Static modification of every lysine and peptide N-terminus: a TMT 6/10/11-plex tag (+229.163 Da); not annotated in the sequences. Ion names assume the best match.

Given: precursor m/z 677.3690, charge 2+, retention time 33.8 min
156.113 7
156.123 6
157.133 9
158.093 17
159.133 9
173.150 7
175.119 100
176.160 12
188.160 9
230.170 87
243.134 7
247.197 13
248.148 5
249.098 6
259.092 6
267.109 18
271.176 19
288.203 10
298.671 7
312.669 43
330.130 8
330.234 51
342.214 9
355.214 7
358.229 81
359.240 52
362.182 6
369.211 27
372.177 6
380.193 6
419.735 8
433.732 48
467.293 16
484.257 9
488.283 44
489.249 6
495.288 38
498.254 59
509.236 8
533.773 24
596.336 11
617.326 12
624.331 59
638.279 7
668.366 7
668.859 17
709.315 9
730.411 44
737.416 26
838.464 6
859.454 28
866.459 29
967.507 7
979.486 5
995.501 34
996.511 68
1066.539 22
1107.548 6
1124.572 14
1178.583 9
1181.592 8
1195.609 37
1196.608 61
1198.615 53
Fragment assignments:
y1 +R 175.119
y2 +L 288.203
y3 +A 359.240
y4 +E 488.283
y5 +E 617.326
y6 +L 730.411
y7 +E 859.454
y8 +H 996.511
b1 +Q 358.229
b2 +H 495.288
b3 +E 624.331
b4 +L 737.416
b4²⁺ 369.211
b5 +E 866.459
b5²⁺ 433.732
b6 +E 995.501
b6²⁺ 498.254
b7 +A 1066.539
b7²⁺ 533.773
y1-NH3 158.093
y2-NH3 271.176
y3-NH3 342.214
y8-NH3 979.486
b6-H2O²⁺ 489.249
a1 330.234
a2 467.293
a3 596.336
a5 838.464
a6 967.507
parent-H2O²⁺ 668.366
parent-NH3²⁺ 668.859
EL internal 243.134
HE-H2O internal 249.098
EE internal 259.092
HE internal 267.109
EEA internal 330.130
HEL-H2O internal 362.182
ELE internal 372.177
HEL internal 380.193
HELE internal 509.236
cleaved tag 230.170
Peptide call: QHELEEALR
How sure: almost certain
Chemical formula: C55[13C]4H97N16[15N]O19; Precursor mass error: -1.2 ppm; Backbone bonds with an ion: 8 of 8; From protein: Short stop, isoform H (shot, A1Z9J3); Position in protein: 7629-7637; Organism: Drosophila melanogaster; Neutral mass: 1352.723 Da; Residues whose order the peaks leave open: none

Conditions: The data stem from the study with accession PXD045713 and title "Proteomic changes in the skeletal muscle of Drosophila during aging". Organism of origin: Drosophila melanogaster. The sample: run type: fraction series; strain: w1118; material: thorax (skeletal muscle), male; mixed conditions: age 1 week and 8 weeks; fraction: 2. Digest: trypsin. Instrument: Orbitrap Fusion (fragmentation by HCD).